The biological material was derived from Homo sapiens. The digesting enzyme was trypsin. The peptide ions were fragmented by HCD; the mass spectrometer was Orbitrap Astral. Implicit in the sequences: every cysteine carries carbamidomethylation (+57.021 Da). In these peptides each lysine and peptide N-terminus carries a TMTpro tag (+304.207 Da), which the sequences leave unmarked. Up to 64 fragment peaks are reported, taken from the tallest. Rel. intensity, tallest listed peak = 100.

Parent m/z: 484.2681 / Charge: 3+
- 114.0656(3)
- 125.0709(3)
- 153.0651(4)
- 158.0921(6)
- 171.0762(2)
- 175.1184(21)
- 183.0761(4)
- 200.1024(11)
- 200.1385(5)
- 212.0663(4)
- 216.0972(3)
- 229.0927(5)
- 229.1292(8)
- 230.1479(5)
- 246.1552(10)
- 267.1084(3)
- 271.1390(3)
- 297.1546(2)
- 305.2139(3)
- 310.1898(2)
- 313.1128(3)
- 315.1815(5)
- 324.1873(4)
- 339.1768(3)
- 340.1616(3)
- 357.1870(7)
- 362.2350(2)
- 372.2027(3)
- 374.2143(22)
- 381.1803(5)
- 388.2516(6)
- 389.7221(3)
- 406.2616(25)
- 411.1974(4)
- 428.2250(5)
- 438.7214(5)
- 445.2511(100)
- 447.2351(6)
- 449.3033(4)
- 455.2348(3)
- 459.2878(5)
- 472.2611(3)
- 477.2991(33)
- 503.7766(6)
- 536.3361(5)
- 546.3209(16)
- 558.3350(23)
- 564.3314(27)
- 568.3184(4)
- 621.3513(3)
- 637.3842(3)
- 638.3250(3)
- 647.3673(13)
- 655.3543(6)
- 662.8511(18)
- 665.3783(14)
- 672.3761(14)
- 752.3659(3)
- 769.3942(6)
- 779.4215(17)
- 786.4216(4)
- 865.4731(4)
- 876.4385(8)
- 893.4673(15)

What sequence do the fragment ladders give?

For the precursor at m/z 484.2681 in charge state 3+, the neutral mass is 1449.782 Da.

The y-ion series, read from the C-terminus, with a start of 19.018 (water plus a proton):
y1 175.1184: +156.1006 = R
y2 246.1552: +71.0368 = A
y3 374.2143: +128.0591 = Q
y4 445.2511: +71.0368 = A
y5 558.3350: +113.0839 = L/I
y6 672.3761: +114.0411 = N
y7 786.4216: +114.0455 = N
Difference between MH+ and the last y ion: 664.37 = residues left unassigned

b series read N-terminus first; origin at a proton (1.007):
b1 406.2616: +405.2543 = T with the terminal +304.21
b2 477.2991: +71.0375 = A
b3 564.3314: +87.0323 = S
b4 665.3783: +101.0469 = T
b5 779.4215: +114.0432 = N
b6 893.4673: +114.0458 = N

Spectrum assigned to TASTNNIAQAR (calc. 1449.786 Da). These steps cannot tell L from I.

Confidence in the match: 0.99
What each peak is: 445.2511 (y4), 477.2991 (b2), 564.3314 (b3), 406.2616 (b1), 558.3350 (y5), 374.2143 (y3), 175.1184 (y1), 779.4215 (b5), 546.3209 (b3-H2O), 893.4673 (b6), 672.3761 (y6), 665.3783 (b4), 647.3673 (b4-H2O), 200.1024 (internal-AQ), 246.1552 (y2), 229.1292 (y2-NH3), 876.4385 (b6-NH3), 357.1870 (y3-NH3), 158.0921 (y1-NH3), 655.3543 (y6-NH3), 769.3942 (y7-NH3), 229.0927 (internal-NN), 428.2250 (y4-NH3), 536.3361 (a3), 459.2878 (b2-H2O), 449.3033 (a2), 786.4216 (y7), 865.4731 (a6), 216.0972 (internal-TN), 271.1390 (internal-AQA), 637.3842 (a4), 305.2139 (whole tag)